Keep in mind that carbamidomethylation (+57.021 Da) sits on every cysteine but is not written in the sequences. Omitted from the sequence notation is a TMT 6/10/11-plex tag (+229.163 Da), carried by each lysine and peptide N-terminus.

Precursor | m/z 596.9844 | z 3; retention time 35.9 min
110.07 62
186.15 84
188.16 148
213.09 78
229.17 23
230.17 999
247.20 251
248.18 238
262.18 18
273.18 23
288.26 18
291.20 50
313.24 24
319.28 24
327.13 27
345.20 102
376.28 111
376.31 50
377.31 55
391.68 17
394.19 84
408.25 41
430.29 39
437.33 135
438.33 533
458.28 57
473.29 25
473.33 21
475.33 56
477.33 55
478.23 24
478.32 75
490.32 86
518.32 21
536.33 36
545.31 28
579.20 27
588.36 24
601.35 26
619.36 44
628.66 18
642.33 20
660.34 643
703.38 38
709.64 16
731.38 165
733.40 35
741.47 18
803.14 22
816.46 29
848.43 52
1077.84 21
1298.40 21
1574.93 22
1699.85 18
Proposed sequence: DLSDALPDNENK, probability 99%
Elemental formula: C70[13C]8H127N17[15N]2O28 | Precursor mass error: +0.4 ppm | From protein: CD99 antigen (CD99, P14209) | Species: Homo sapiens | Termini: one end was not made by the enzyme | Residues the ladder does not order: L6-P7
Interpreted peaks:
110.07 62 unassigned
186.15 84 unassigned
188.16 148 unassigned
213.09 78 unassigned
229.17 23 unassigned
230.17 999 tag ion
247.20 251 unassigned
248.18 238 unassigned
262.18 18 unassigned
273.18 23 unassigned
288.26 18 unassigned
291.20 50 unassigned
313.24 24 unassigned
319.28 24 unassigned
327.13 27 int. PDN
345.20 102 b1
376.28 111 y1
376.31 50 unassigned
377.31 55 unassigned
391.68 17 unassigned
394.19 84 unassigned
408.25 41 unassigned
430.29 39 a2
437.33 135 unassigned
438.33 533 unassigned
458.28 57 b2
473.29 25 y2-NH3
473.33 21 unassigned
475.33 56 unassigned
477.33 55 unassigned
478.23 24 unassigned
478.32 75 unassigned
490.32 86 y2
518.32 21 unassigned
536.33 36 unassigned
545.31 28 b3
579.20 27 unassigned
588.36 24 unassigned
601.35 26 y3-H2O
619.36 44 y3
628.66 18 unassigned
642.33 20 b4-H2O
660.34 643 b4
703.38 38 a5
709.64 16 unassigned
731.38 165 b5
733.40 35 y4
741.47 18 unassigned
803.14 22 unassigned
816.46 29 unassigned
848.43 52 y5
1077.84 21 unassigned
1298.40 21 unassigned
1574.93 22 unassigned
1699.85 18 unassigned

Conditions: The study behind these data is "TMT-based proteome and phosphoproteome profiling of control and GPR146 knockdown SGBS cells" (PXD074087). Species sampled: Homo sapiens. The sample: strain: SGBS; material: preadipocyte cells; extract: TiO2-enriched phosphopeptides; multiplexed conditions: control and GPR146 knockdown, 3 replicates each. Proteins were cut into peptides with trypsin. Peptides were fragmented with HCD and the spectra were recorded on Orbitrap Fusion Lumos.